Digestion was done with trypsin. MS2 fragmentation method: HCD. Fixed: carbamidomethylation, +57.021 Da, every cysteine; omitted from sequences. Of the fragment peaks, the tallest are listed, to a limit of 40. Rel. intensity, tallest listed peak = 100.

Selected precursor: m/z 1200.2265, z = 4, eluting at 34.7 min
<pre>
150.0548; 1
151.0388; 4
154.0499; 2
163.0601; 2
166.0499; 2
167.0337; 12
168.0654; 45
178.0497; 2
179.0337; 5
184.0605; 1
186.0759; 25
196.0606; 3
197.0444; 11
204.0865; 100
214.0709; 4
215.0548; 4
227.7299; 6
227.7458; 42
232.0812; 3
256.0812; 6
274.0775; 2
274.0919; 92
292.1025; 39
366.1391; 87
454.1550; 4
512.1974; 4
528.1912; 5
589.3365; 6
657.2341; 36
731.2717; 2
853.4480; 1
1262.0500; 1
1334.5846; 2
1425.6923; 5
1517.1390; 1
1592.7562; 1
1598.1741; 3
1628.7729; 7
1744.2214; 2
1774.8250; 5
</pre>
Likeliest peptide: unknown